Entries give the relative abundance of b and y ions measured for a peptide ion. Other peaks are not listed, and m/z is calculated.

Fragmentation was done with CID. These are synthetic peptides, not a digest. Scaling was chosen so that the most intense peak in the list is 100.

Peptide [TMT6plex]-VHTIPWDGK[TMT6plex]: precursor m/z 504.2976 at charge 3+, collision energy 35
284.176 [4] [b3++] | 340.718 [3] [b4++] | 416.232 [100] [y5++] |
433.297 [4] [y2] | 482.284 [2] [b6++] | 539.798 [4] [b7++] |
548.324 [7] [y3] | 567.345 [2] [b3] | 680.429 [40] [b4] |
734.403 [1] [y4] | 831.456 [5] [y5]

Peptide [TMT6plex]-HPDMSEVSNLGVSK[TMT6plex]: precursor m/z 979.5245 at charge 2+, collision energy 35
367.229 [43] [b1] | 376.276 [13] [y1] | 463.308 [21] [y2] |
464.282 [5] [b2] | 513.250 [1] [b7++] | 562.376 [6] [y3] |
579.309 [49] [b3] | 613.787 [1] [b9++] | 619.398 [33] [y4] |
670.329 [2] [b10++] | 690.374 [2] [y11++] | 698.840 [3] [b11++] |
710.349 [6] [b4] | 732.482 [13] [y5] | 796.414 [8] [y13++] |
797.381 [5] [b5] | 846.525 [12] [y6] | 926.424 [22] [b6] |
933.557 [35] [y7] | 1025.492 [15] [b7] | 1032.625 [18] [y8] |
1112.524 [3] [b8] | 1161.668 [8] [y9] | 1226.567 [9] [b9] |
1248.700 [12] [y10] | 1339.651 [12] [b10] | 1379.740 [55] [y11] |
1396.673 [5] [b11] | 1494.767 [4] [y12] | 1495.741 [12] [b12] |
1582.773 [4] [b13] | 1591.820 [100] [y13]

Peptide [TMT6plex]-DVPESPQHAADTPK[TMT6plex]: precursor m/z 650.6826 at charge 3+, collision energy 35
345.197 [6] [b1] | 376.276 [15] [y1] | 416.242 [4] [y6++] |
444.266 [10] [b2] | 473.328 [50] [y2] | 484.772 [18] [y7++] |
541.318 [2] [b3] | 548.801 [3] [y8++] | 560.285 [52] [b8++] |
574.376 [100] [y3] | 595.804 [76] [b9++] | 597.327 [38] [y9++] |
631.322 [50] [b10++] | 640.843 [24] [y10++] | 670.361 [37] [b4] |
688.836 [50] [b11++] | 689.403 [56] [y4] | 705.365 [1] [y11++] |
739.360 [26] [b12++] | 753.891 [4] [y12++] | 757.393 [20] [b5] |
760.440 [47] [y5] | 787.886 [2] [b13++] | 803.425 [5] [y13++] |
831.477 [27] [y6] | 854.446 [1] [b6] | 968.536 [9] [y7] |
982.504 [26] [b7]

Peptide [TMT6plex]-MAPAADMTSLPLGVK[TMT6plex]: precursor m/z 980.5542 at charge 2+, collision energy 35
361.211 [12] [b1] | 376.276 [18] [y1] | 432.248 [29] [b2] |
475.344 [5] [y2] | 529.301 [2] [b3] | 532.366 [19] [y3] |
587.857 [1] [y9++] | 600.338 [8] [b4] | 645.450 [4] [y4] |
671.375 [8] [b5] | 742.502 [100] [y5] | 786.402 [49] [b6] |
800.453 [1] [y14++] | 855.586 [11] [y6] | 917.442 [9] [b7] |
942.619 [12] [y7] | 1018.490 [10] [b8] | 1043.666 [13] [y8] |
1105.522 [16] [b9] | 1174.707 [42] [y9] | 1218.606 [30] [b10] |
1289.734 [12] [y10] | 1315.659 [2] [b11] | 1360.771 [6] [y11] |
1428.743 [8] [b12] | 1431.808 [3] [y12] | 1485.764 [4] [b13] |
1528.861 [37] [y13] | 1584.833 [9] [b14] | 1599.898 [10] [y14]

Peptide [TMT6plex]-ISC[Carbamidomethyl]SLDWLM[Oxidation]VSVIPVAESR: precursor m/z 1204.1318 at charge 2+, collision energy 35
590.317 [4] [b3] | 658.352 [56] [y6] | 677.349 [8] [b4] |
771.436 [20] [y7] | 790.433 [8] [b5] | 870.504 [8] [y8] |
905.460 [100] [b6] | 957.536 [28] [y9] | 1056.605 [16] [y10] |
1091.539 [24] [b7] | 1204.623 [16] [b8] | 1316.724 [8] [y12] |
1351.659 [8] [b9] | 1450.727 [12] [b10] | 1502.804 [32] [y13] |
1617.830 [4] [y14] | 1636.828 [4] [b12] | 1749.912 [20] [b13]

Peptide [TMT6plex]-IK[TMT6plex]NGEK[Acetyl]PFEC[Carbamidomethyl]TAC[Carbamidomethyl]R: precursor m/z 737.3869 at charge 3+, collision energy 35
335.150 [1] [y2] | 343.254 [3] [b1] | 350.760 [3] [b2++] |
406.187 [2] [y3] | 407.781 [7] [b3++] | 436.292 [4] [b4++] |
472.192 [2] [y7++] | 500.813 [26] [b5++] | 507.234 [4] [y4] |
520.718 [11] [y8++] | 585.866 [100] [b6++] | 605.771 [5] [y9++] |
634.392 [7] [b7++] | 667.265 [21] [y5] | 670.292 [2] [y10++] |
700.512 [4] [b2] | 707.927 [21] [b8++] | 772.448 [24] [b9++] |
796.308 [14] [y6] | 814.555 [3] [b3] | 852.463 [8] [b10++] |
871.577 [3] [b4] | 902.987 [9] [b11++] | 934.453 [19] [y13++] |
938.506 [8] [b12++] | 943.376 [11] [y7] | 1000.619 [14] [b5] |
1018.521 [31] [b13++] | 1040.429 [66] [y8] | 1170.725 [14] [b6] |
1210.534 [9] [y9] | 1396.598 [2] [y11] | 1510.641 [1] [y12]

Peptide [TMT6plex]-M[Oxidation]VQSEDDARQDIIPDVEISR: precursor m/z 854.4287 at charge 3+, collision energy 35
375.235 [3] [y3] | 603.346 [24] [y5] | 604.333 [9] [b3] |
756.412 [100] [y13++] | 760.846 [12] [b11++] | 813.926 [18] [y14++] |
815.426 [9] [y7] | 817.388 [6] [b12++] | 871.439 [9] [y15++] |
873.930 [6] [b13++] | 935.434 [6] [b6] | 979.970 [27] [b15++] |
1041.594 [12] [y9] | 1050.461 [27] [b7] | 1094.026 [6] [b17++]